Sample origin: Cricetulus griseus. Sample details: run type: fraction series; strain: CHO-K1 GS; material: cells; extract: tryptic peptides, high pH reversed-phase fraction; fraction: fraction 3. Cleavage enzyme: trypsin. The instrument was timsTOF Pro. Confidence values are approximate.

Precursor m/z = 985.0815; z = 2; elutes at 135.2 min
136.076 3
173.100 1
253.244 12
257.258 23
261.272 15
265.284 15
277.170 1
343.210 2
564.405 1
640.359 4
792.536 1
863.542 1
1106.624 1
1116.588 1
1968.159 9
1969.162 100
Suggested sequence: (tmtpro)-ATYPGQAIAEVLK(tmtpro) 90%
Modified residues: a TMTpro tag on the N-terminus and a TMTpro tag on K13
Calculated monoisotopic mass: 1968.1541 Da
Precursor error: -2.9 ppm
Explained intensity: 58%
From protein: Lactadherin isoform X5 (Mfge8, A0A9J7JJT4)
Organism: Cricetulus griseus
Neutral mass: 1968.148 Da
Order not shown by the fragments: A1-Y3, P4-I8, A9-V11, L12-K13
Annotated peaks:
136.076 3 Y immonium
173.100 1 unassigned
253.244 12 unassigned
257.258 23 unassigned
261.272 15 unassigned
265.284 15 unassigned
277.170 1 unassigned
343.210 2 unassigned
564.405 1 y2
640.359 4 b3
792.536 1 unassigned
863.542 1 y5
1106.624 1 b8
1116.588 1 unassigned
1968.159 9 unassigned
1969.162 100 parent